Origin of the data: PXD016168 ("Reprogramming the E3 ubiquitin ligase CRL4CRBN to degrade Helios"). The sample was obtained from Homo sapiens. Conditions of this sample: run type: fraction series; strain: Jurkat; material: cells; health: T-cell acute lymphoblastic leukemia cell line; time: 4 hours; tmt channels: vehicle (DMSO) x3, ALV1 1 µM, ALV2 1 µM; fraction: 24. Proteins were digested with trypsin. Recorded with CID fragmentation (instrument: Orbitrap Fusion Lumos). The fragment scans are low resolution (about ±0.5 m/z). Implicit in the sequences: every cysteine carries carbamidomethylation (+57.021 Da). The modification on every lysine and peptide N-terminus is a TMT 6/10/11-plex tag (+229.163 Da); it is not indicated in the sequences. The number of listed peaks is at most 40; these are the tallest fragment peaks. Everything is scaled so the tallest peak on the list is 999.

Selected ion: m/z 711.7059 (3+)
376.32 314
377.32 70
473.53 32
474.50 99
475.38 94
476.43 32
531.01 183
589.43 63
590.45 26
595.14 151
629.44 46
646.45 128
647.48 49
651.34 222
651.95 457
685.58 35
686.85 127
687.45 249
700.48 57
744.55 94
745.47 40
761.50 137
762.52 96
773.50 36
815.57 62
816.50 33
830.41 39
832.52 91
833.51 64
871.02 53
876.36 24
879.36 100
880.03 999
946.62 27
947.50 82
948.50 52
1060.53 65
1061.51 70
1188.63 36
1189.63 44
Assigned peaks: 376.32 y1; 651.34 b9(2+); 531.01 b7(2+); 595.14 b8(2+); 761.50 y5; 646.45 y4; 686.85 b10(2+); 879.36 b14(2+); 474.50 b6(2+); 475.38 y2; 744.55 b11(2+); 832.52 y6; 947.50 b6; 377.32 y1 13C; 1060.53 b7; 589.43 y3; 815.57 y6-NH3; 948.50 b6 13C; 647.48 y4 13C; 1188.63 b8; 816.50 y6-NH3 13C; 473.53 y7(2+); 476.43 y2 13C; 590.45 y3 13C; 876.36 b5
Proposed peptide: QDCDQALQLADGNVK
Confidence: confident
Not ruled out: nothing close
Modified residues: only the fixed ones; Calculated monoisotopic mass: 2132.0938 Da; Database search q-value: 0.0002